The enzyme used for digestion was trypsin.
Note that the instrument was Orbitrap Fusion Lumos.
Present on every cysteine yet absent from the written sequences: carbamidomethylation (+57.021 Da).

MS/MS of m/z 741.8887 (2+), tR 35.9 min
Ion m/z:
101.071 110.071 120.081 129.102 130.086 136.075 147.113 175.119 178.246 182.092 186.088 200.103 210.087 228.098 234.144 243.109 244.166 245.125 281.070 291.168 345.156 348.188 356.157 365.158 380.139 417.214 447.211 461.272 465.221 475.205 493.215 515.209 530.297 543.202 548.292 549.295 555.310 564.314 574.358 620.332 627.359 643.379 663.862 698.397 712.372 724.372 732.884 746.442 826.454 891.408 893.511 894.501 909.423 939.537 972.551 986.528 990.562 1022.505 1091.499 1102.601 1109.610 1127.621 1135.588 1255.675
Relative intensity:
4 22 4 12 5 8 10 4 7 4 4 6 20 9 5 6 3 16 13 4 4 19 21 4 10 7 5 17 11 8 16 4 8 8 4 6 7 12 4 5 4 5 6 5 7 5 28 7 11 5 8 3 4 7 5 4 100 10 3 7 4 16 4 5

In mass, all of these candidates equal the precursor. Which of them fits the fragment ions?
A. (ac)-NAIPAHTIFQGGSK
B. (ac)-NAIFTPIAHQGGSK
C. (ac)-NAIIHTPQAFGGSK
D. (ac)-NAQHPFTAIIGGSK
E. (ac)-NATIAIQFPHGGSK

Chosen: D ((ac)-NAQHPFTAIIGGSK). How many b and y ions does each candidate match? 8 for A, 8 for B, 8 for C, 19 for D and 8 for E.

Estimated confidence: fairly high, 90%
Assignments: 990.562 y(10); 732.884 p-H2O++; 110.071 immonium H; 356.157 b(3); 210.087 b(2)-H2O; 348.188 y(4); 461.272 y(5); 1127.621 y(11); 493.215 b(4); 564.314 y(11)++; 129.102 y(1)-H2O; 465.221 a(4); 147.113 y(1); 1022.505 b(9); 228.098 b(2); 893.511 y(9); 530.297 internal PFTAI; 475.205 b(4)-H2O; 555.310 y(11)-H2O++; 746.442 y(8); 417.214 internal PFTA; 200.103 a(2); 663.862 y(13)++; 234.144 y(2); 891.408 b(8)-H2O; 130.086 y(1)-NH3; 972.551 y(10)-H2O; 1255.675 y(12); 643.379 internal PFTAII; 909.423 b(8); 574.358 y(6); 120.081 immonium F; 1135.588 b(10); 101.071 immonium Q; 291.168 y(3); 1109.610 y(11)-H2O